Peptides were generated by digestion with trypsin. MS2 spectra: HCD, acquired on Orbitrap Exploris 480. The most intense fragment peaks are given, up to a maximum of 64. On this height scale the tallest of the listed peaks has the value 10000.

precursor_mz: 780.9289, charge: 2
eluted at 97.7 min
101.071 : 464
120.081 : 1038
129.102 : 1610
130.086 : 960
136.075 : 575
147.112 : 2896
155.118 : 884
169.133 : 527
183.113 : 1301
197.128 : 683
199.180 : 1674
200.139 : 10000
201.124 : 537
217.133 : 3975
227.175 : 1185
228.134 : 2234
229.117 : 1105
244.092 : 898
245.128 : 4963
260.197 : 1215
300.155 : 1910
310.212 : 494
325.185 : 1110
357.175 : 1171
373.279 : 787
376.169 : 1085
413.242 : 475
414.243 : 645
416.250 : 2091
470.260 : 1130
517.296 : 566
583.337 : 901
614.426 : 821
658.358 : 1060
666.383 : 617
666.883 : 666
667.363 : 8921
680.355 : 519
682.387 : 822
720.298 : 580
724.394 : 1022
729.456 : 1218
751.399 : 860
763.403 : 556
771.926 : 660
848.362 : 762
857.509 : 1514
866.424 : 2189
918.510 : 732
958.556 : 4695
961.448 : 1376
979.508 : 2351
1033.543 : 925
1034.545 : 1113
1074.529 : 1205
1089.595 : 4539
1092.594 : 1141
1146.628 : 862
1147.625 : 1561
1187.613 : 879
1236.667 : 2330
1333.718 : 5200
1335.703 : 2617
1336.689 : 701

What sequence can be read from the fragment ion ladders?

Since the precursor at m/z 780.9289 has charge 2+, its neutral mass is 1559.843 Da.

y ions: C-terminus first, starting mass water plus a proton (19.018):
y1 147.112: +128.094 = K
y2 260.197: +113.085 = L/I
y3 373.279: +113.082 = L/I
y5 614.426: +241.147 = a gap (could be L/I + Q, in either order)
y6 729.456: +115.030 = D
y7 857.509: +128.053 = Q
y8 958.556: +101.047 = T
y9 1089.595: +131.039 = M
y10 1236.667: +147.072 = F
y11 1333.718: +97.051 = P
What is left from the last y ion to MH+: 227.13 = a gap (could be A + R, or L/I + N, or Q + V, in either order)

From the N-terminus, the b series, with one proton (1.007) as its origin:
b2 228.134: +227.127 = a gap (could be A + R, or L/I + N, or Q + V, in either order)
b3 325.185: +97.051 = P

Partial sequence: [227.127 Da]PFMTQD[241.147 Da]LLK. Each L may be isoleucine.

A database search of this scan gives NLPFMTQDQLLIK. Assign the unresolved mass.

Gap 227.127 -> NL (227.127)
Gap 241.147 -> QL (241.143)
Peptide mass: 1559.838 Da (calculated).

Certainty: confident, 99%
Fragment matches:
200.139  a2
667.363  y11^2+
1333.718  y11
245.128  internal-PF
958.556  y8
1089.595  y9
217.133  internal-PF-CO
147.112  y1
1236.667  y10
228.134  b2
199.180  internal-LL-CO
129.102  y1-H2O
857.509  y7
729.456  y6
260.197  y2
227.175  internal-LL
357.175  internal-DQL
470.260  internal-DQLL
325.185  b3
376.169  internal-PFM
658.358  y11-H2O^2+
120.081  imm F
130.086  y1-NH3
244.092  internal-QD
614.426  y5
373.279  y3
771.926  precursor-H2O^2+
720.298  internal-PFMTQD
101.071  imm Q